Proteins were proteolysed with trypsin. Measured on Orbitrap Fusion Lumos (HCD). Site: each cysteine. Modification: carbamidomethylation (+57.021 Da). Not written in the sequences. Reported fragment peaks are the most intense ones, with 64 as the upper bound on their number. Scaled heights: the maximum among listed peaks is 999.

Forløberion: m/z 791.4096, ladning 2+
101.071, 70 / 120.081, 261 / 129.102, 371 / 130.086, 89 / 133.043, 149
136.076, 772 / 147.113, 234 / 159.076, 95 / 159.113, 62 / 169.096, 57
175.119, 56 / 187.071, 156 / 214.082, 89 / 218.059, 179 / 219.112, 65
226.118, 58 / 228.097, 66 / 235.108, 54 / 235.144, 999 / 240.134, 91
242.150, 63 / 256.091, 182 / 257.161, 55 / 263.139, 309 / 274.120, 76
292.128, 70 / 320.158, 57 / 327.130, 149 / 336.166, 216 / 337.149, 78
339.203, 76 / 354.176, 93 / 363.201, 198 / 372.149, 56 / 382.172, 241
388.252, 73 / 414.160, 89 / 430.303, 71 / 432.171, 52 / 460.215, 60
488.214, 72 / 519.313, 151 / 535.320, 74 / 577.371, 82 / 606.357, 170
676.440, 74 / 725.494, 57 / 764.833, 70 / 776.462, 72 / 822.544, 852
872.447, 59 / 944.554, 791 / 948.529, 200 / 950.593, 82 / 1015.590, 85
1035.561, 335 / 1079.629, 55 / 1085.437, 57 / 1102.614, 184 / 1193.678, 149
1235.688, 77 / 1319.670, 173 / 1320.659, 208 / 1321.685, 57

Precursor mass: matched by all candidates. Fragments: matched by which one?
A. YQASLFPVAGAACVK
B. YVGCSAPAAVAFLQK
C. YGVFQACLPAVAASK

Answer: B
b and y ions matched: 2 for A, 11 for B and 2 for C.

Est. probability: 99%
Fragment annotation: 101.07 immonium Q | 120.08 immonium F | 129.10 y1-H2O+ | 130.09 y1-NH3+ | 133.04 immonium C(cam) | 136.08 immonium Y | 147.11 y1+ | 159.08 int(SA) | 169.10 int(AP) | 218.06 int(GC) | 219.11 int(AF) | 235.14 a2+ | 240.13 int(APA) | 242.15 int(LQ) | 257.16 y2-H2O+ | 263.14 b2+ | 320.16 b3+ | 339.20 int(PAAV) | 388.25 y3+ | 535.32 y4+ | 606.36 y5+ | 776.46 y7+ | 944.55 y9+ | 1015.59 y10+ | 1102.61 y11+ | 1319.67 y13+